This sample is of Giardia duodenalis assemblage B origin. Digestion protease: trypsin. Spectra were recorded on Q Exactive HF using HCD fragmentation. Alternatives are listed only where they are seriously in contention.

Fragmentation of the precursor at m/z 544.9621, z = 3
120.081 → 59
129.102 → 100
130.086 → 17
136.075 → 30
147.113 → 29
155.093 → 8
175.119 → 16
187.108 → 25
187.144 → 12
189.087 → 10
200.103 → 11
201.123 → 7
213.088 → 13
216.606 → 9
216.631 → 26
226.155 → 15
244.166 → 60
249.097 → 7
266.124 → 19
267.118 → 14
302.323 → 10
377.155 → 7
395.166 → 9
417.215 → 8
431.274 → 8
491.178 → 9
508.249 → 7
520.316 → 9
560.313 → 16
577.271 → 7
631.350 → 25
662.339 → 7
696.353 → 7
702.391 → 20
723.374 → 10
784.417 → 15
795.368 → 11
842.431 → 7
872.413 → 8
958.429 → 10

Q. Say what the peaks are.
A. 120.081 immonium F; 175.119 y1; 431.274 y3; 560.313 y4; 631.350 y5; 696.353 y12++; 702.391 y6; 784.417 b7

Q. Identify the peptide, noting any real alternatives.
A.
* KLAELNDFAAEQKR 0.99

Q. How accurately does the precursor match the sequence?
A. The calculated m/z equals 544.9616; accordingly, the error equals +0.8 ppm.

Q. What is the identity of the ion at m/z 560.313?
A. The peak at m/z 560.313 belongs to y4, i.e. the last 4 residues (EQKR), charge 1+.

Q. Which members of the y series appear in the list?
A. y1, y3, y4, y5, y6 and y12.

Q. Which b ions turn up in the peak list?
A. b7.